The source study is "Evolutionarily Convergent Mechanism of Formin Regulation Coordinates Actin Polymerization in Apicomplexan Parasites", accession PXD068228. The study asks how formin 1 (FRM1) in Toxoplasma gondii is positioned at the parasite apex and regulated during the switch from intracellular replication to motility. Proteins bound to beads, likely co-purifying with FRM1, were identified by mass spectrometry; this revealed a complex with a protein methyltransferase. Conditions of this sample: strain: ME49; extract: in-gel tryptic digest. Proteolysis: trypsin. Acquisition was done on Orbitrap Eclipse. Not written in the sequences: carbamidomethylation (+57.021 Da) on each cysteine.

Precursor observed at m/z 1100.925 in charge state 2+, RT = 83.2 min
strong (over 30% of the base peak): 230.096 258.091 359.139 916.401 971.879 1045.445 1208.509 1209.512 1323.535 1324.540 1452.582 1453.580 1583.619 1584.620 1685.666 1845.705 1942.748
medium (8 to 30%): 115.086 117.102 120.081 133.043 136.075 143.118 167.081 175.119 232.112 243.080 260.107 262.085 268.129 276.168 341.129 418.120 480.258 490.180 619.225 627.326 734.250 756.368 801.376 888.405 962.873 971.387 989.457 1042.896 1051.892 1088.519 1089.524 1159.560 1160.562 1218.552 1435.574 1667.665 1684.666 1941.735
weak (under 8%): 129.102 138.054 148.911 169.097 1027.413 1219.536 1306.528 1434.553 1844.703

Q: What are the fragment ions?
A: y1 +R at 175.119; y2 +T at 276.168; y4 +GF at 480.258; y5 +F at 627.326; y6 +E at 756.368; y7 +C at 916.401; y8 +E at 1045.445; y9 +Y at 1208.509; y10 +D at 1323.535; y11 +E at 1452.582; y12 +M at 1583.619; y13 +T at 1684.666; y14 +C at 1844.703; y15 +P at 1941.735; y15 2+ at 971.387; b2 +VC at 260.107; y15-NH3 2+ at 962.873; a2 at 232.112; int. PCT-H2O at 341.129; int. PCT at 359.139; int. CPC at 418.120; int. PCTM at 490.180; int. PCTME at 619.225; int. PCTMED at 734.250; imm. F at 120.081; imm. C(cam) at 133.043; imm. Y at 136.075; y9 isotope at 1209.512; y10 isotope at 1324.540

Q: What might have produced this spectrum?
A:
#1 VCPCTMEDYECEFGFTR	firm

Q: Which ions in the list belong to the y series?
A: y1, y2, y4, y5, y6, y7, y8, y9, y10, y11, y12, y13, y14 and y15.

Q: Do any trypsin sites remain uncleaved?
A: There are none.

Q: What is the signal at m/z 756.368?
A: The signal at m/z 756.368 is annotated y6: the last 6 residues (EFGFTR), charge 1+.

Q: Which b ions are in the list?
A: b2.